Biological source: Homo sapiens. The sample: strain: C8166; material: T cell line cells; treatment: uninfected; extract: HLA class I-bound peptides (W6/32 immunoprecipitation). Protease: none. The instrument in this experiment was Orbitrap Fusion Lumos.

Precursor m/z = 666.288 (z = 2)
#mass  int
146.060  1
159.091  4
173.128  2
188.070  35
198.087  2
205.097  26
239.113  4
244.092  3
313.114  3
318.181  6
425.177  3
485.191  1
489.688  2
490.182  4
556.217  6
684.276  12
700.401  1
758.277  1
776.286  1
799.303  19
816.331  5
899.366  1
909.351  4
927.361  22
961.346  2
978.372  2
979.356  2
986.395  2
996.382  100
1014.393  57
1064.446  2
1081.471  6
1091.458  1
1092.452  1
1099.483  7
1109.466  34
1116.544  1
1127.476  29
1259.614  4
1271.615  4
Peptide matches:
#1 THGEMQDQSIW [0.99]
Mods: none
Theoretical neutral mass: 1330.5612 Da
Intensity explained: 80%
Backbone bonds with an ion: 8 of 10
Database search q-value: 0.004
Protein's organism: Homo sapiens
Precursor neutral mass: 1330.561 Da
Matched peaks: 159.091 (imm W); 205.097 (y1); 239.113 (b2); 244.092 (int(QD)); 318.181 (y2); 425.177 (b4); 556.217 (b5); 684.276 (b6); 799.303 (b7); 899.366 (a8); 909.351 (b8-H2O); 927.361 (b8); 986.395 (a9); 996.382 (b9-H2O); 1014.393 (b9); 1099.483 (a10); 1109.466 (b10-H2O); 1127.476 (b10)